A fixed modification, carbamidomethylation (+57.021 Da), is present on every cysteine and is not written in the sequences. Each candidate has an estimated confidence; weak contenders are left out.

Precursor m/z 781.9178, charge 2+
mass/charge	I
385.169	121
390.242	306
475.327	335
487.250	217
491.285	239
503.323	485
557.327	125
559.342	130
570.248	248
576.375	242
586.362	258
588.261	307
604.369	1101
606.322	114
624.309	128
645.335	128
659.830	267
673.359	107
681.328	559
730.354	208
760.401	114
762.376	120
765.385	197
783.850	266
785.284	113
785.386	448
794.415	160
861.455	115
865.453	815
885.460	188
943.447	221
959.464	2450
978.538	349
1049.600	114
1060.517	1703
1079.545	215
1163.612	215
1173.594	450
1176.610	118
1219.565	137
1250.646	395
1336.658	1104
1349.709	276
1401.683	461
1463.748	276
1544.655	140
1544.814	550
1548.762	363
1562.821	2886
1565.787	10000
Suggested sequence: ILYLTPEQEK[+86.0368]DK - 0.30; or ILYLTPEQEKDK[+86.0368] - 0.10; or anything else - 0.60
Same sequence; the site is what is uncertain.
Measured neutral mass: 1561.821 Da
Marked peaks, taking the likeliest candidate: b3 = 390.242, a4 = 475.327, internal LYLT = 491.285, b4 = 503.323, a5 = 576.375, b5-H2O = 586.362, b5 = 604.369, y10-H2O²⁺ = 659.830, y7 = 959.464, y8 = 1060.517, y9 = 1173.594, y10 = 1336.658, parent = 1562.821

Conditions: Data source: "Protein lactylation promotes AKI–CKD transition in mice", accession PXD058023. The biological source of the sample is Mus musculus. Sample details: material: kidney. The digest was prepared with trypsin. Instrument: timsTOF Pro. These are deconvoluted peaks, so an ion of higher charge, the precursor included, can appear at its 1+ m/z.